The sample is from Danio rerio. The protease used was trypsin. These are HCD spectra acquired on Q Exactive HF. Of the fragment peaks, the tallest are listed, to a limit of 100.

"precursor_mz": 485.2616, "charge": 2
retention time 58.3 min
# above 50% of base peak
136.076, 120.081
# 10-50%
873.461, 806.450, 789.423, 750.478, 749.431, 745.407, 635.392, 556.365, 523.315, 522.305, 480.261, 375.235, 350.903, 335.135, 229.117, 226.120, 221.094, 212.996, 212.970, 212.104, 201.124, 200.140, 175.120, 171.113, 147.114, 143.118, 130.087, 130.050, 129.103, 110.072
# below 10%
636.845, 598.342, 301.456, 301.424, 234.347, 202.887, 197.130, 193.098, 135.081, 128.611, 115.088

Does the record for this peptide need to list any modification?
Nope.

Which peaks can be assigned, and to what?
  120.081 imm F
  136.076 imm Y
  175.120 y1
  193.098 a2
  201.124 internal SL
  221.094 b2
  335.135 b3
  375.235 y3
  522.305 y4
  635.392 y5
  749.431 y6
  789.423 y7-NH3
  806.450 y7

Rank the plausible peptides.
YGNIFSLR (almost certain, 99%)

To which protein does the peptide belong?
Cytochrome P450, family 2, subfamily V, polypeptide 1 (cyp2v1, Q66I26), residues 77 to 84; number of other genes with the same peptide: 1.

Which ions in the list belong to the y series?
y1, y3, y4, y5, y6 and y7.